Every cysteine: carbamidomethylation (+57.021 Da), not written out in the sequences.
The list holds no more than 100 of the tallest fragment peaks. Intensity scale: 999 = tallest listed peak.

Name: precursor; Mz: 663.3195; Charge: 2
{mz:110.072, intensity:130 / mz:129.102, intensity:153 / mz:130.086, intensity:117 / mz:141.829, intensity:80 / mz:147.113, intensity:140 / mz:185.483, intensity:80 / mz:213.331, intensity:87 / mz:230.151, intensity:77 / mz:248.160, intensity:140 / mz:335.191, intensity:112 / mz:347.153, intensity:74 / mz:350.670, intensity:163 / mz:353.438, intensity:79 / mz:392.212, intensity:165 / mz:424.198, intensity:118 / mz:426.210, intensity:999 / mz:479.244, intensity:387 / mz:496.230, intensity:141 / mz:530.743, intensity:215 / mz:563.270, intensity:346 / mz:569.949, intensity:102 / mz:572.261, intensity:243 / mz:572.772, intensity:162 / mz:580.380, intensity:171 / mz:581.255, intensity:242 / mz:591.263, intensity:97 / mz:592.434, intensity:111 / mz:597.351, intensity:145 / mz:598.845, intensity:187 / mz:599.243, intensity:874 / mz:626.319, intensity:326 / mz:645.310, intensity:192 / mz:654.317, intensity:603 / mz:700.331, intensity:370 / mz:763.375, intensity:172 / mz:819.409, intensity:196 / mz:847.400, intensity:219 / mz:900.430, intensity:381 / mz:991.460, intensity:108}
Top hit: RGPDHHFSGSTK (very strong, 99%)
Mods: none
Chemical formula: C56H84N20O18
Backbone bonds with an ion: 8 of 11
Taxon: Mus musculus
Precursor neutral mass: 1324.624 Da
Peaks accounted for:
mz,ion
147.113,y1
248.160,y2
335.191,y3
392.212,y4
479.244,y5
626.319,y6
763.375,y7
900.430,y8
426.210,b4
563.270,b5
700.331,b6
350.670,b6++
847.400,b7
424.198,b7++
991.460,b9
496.230,b9++
129.102,y1-H2O
130.086,y1-NH3
230.151,y2-H2O
530.743,b10-H2O++
581.255,b11-H2O++
654.317,precursor-H2O++
110.072,imm. H

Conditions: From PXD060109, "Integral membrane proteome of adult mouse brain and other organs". Sample origin: Mus musculus. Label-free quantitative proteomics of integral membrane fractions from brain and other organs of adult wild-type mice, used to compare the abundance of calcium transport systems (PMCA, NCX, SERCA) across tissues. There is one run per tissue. Recorded for this sample: genotype: wild type; material: forebrain; extract: integral membrane fraction (carbonate-extracted); time: adult. The protease used was trypsin.